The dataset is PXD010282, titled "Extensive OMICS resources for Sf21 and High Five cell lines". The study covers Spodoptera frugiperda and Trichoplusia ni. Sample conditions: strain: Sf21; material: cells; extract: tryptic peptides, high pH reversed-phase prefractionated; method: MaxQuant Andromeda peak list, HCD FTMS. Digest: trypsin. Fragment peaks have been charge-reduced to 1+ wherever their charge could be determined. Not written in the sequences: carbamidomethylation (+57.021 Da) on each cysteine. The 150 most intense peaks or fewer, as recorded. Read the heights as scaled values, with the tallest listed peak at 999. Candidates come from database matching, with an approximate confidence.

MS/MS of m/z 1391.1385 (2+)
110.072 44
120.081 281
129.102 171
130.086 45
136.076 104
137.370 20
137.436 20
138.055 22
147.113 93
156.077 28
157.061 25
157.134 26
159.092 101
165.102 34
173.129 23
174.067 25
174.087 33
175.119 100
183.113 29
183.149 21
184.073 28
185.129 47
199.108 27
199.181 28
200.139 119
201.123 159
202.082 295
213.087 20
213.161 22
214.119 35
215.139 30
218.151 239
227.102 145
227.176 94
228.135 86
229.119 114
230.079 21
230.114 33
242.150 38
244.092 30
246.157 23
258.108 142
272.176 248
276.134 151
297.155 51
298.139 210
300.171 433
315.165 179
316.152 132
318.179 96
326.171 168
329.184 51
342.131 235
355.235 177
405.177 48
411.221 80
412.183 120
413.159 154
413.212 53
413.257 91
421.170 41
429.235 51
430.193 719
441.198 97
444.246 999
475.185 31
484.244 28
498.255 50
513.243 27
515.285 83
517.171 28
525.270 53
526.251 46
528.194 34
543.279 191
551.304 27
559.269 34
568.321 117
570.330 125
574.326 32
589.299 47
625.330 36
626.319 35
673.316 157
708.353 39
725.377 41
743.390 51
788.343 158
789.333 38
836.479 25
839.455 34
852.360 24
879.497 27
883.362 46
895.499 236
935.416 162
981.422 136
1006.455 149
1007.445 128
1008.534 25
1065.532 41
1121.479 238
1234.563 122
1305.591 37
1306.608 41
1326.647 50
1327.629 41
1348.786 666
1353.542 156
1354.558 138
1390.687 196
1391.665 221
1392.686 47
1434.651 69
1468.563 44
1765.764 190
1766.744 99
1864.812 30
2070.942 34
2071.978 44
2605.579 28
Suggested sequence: NSLDIVTLNEM[Oxidation]TEAIDAFDNDPEAK, 0.99
Molecular formula: C117H185N29O47S
Error: -2.7 ppm
Backbone bonds with an ion: 17 of 24
Residues whose order the peaks leave open: N1-S2, V6-T7, L8-T12, P22-E23
Marked peaks:
- 120.081: imm F
- 129.102: y1-18
- 130.086: y1-17
- 147.113: y1
- 157.134: internal AI-28
- 174.087: a2
- 184.073: b2-18
- 185.129: internal AI
- 199.108: internal PE-28
- 200.139: y2-18
- 201.123: y2-17
- 202.082: b2
- 213.087: internal DP
- 213.161: internal IV
- 215.139: internal TL
- 218.151: y2
- 227.102: internal PE
- 228.135: internal LN
- 229.119: internal LD
- 230.079: internal DN
- 244.092: internal NE
- 297.155: b3-18
- 298.139: b3-17
- 315.165: b3
- 316.152: internal SLD
- 329.184: y3-18
- 342.131: internal DPE
- 412.183: b4-18
- 413.159: b4-17
- 429.235: internal SLDI
- 430.193: b4
- 444.246: y4
- 515.285: a5
- 525.270: b5-18
- 526.251: b5-17
- 543.279: b5
- 559.269: y5
- 625.330: b6-17
- 673.316: y6
- 725.377: b7-18
- 743.390: b7
- 788.343: y7
- 839.455: b8-17
- 935.416: y8
- 1006.455: y9
- 1121.479: y10
- 1234.563: y11
- 1305.591: y12
- 1434.651: y13